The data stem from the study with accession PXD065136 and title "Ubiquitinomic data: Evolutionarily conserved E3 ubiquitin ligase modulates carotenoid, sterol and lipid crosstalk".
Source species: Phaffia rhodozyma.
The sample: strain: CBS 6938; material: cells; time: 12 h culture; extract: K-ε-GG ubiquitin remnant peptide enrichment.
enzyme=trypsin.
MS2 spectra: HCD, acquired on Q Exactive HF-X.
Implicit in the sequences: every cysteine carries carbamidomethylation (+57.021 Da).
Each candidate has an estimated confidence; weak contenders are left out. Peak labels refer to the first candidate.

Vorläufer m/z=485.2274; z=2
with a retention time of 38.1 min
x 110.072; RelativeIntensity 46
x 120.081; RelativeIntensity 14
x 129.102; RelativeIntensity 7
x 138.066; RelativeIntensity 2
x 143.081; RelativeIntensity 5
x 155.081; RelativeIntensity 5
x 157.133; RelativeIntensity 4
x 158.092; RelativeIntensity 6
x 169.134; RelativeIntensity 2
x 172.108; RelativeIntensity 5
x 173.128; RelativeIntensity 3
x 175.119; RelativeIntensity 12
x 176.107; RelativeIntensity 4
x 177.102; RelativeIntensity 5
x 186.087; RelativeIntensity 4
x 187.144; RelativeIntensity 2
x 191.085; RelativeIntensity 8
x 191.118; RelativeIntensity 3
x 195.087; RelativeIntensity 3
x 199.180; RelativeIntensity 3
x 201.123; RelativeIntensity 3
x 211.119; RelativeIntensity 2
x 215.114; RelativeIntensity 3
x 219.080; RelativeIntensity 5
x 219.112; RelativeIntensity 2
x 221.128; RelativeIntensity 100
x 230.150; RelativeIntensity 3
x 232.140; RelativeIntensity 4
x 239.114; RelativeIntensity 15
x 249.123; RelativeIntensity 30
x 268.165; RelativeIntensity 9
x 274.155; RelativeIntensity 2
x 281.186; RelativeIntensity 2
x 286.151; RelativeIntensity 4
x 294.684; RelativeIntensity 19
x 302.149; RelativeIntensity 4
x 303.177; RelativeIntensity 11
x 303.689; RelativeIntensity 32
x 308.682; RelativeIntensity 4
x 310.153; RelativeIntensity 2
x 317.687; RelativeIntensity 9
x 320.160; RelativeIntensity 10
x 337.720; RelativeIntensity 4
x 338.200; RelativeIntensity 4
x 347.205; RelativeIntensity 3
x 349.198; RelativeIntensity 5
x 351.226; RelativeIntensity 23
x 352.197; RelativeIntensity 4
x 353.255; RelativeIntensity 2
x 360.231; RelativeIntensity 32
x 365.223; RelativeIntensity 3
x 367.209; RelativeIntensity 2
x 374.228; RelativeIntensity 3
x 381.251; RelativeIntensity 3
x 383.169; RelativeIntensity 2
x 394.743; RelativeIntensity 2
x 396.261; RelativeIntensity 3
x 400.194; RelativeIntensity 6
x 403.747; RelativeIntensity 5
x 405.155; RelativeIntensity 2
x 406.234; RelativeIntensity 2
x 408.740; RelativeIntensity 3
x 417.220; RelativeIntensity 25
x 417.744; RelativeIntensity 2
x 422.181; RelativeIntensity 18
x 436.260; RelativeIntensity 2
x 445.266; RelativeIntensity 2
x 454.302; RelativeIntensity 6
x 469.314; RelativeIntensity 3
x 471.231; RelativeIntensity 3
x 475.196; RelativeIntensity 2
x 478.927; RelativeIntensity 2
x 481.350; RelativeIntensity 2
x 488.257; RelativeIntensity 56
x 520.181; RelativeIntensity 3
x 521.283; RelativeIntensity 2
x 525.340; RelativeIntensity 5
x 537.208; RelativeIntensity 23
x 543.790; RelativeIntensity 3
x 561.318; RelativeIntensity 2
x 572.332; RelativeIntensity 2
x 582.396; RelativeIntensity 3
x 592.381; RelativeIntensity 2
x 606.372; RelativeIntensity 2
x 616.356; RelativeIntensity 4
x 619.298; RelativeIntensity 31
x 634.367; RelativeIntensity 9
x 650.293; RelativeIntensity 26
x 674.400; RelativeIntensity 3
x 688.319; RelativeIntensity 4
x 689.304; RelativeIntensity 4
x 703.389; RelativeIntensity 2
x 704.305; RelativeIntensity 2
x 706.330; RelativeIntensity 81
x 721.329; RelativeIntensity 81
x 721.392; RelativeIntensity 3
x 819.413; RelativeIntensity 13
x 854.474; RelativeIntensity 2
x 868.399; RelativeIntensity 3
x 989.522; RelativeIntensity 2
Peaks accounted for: y1 +R = 175.119 | y3 +CS = 422.181 | y4 +D = 537.208 | y5 +I = 650.293 | y6 +A = 721.329 | y7 +F = 868.399 | b2 +TF = 249.123 | b3 +A = 320.160 | y1-17 = 158.092 | y3-17 = 405.155 | y4-17 = 520.181 | y6-17 = 704.305 | b3-18 = 302.149 | a2 = 221.128 | imm F = 120.081
Candidate peptides: {"TFAIDCSR": "99%"}
Modifications: only the fixed ones | Elemental formula: C40H64N12O14S | Mass error: +1.7 ppm | Cleavages seen: 6 of 7 | Observed mass: 968.440 Da
Probably co-isolated: HTKPGLLSMANAGR/3 at m/z 484.93, with y2 = 232.140 | b2 = 239.114 | y3 = 303.177 | b3 = 367.209 | y4 = 417.220 | y5 = 488.257 | b5 = 521.283 | y6 = 619.298 | b6 = 634.367 | y7 = 706.330 | y8 = 819.413 | y10 = 989.522